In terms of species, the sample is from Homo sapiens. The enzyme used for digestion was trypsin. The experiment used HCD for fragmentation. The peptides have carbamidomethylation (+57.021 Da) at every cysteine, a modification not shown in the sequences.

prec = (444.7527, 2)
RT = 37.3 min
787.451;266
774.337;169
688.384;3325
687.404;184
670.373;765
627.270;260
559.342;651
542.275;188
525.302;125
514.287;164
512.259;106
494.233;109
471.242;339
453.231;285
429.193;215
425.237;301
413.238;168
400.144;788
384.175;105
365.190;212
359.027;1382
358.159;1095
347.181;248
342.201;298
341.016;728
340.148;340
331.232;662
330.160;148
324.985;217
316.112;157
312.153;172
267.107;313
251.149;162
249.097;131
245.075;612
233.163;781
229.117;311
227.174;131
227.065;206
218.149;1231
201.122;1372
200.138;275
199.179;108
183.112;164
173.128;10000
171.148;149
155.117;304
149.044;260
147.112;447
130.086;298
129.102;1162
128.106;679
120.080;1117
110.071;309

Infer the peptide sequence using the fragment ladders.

The uncharged mass of the precursor at m/z 444.7527 (2+) is 887.491 Da.

y series | from C-terminus | start H2O + H+ (19.018):
y1 147.112: +128.094 = K
y2 218.149: +71.037 = A
y3 331.232: +113.083 = L/I
y5 559.342: +228.110 = a gap consistent with D + L/I, or E + V, or M + P
y6 688.384: +129.042 = a gap consistent with E
y7 787.451: +99.067 = V
Last y ion to MH+: 101.05 = T

From these steps alone: TV<129.042><228.110>LAK. L stands for leucine or isoleucine, which have the same mass.

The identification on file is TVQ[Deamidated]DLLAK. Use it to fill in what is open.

The gap of 129.042 is Q[Deamidated], calculated 129.043.
The gap of 228.110 is DL, calculated 228.111.
Total: 887.496 Da calculated, 887.491 Da from the precursor.

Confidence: very strong, 99%
Peak identities:
173.128	a2
688.384	y6
201.122	b2
218.149	y2
129.102	y1-H2O
358.159	int Q[Deamidated]DL
670.373	y6-H2O
331.232	y3
559.342	y5
245.075	int Q[Deamidated]D
147.112	y1
471.242	int Q[Deamidated]DLL
229.117	int VQ[Deamidated]
130.086	y1-NH3
342.201	int DLL
200.138	y2-H2O
787.451	y7
312.153	b3-H2O
413.238	int DLLA
183.112	b2-H2O
227.174	int LL
199.179	int LL-CO